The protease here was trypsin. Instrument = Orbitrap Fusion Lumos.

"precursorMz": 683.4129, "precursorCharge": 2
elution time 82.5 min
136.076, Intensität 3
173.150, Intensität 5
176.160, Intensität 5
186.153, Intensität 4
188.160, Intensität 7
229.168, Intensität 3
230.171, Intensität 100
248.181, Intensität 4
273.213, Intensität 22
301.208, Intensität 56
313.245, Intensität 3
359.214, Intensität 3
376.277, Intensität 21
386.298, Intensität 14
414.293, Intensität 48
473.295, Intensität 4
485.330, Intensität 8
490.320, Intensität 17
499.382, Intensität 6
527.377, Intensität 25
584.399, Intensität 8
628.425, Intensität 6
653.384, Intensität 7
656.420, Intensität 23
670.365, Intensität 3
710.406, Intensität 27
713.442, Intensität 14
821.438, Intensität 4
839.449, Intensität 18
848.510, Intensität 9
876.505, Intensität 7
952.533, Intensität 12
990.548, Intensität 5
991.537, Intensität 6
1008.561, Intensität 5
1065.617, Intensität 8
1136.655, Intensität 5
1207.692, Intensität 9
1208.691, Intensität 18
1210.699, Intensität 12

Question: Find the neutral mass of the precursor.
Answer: In daltons, 1364.811, from (m/z − 1.00728) × 2.

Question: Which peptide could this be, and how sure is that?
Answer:
1) [+229.1629]-ALLEGYNK[+229.1629] (99%)

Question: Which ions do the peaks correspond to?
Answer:
y1 376.277
y2 490.320
y3 653.384
y4 710.406
y5 839.449
y6 952.533
y7 1065.617
b1 301.208
b2 414.293
b3 527.377
b4 656.420
b5 713.442
b6 876.505
b7 990.548
y2-NH3 473.295
y5-H2O 821.438
a1 273.213
a2 386.298
a3 499.382
a4 628.425
a6 848.510
imm. Y 136.076
intact tag 230.171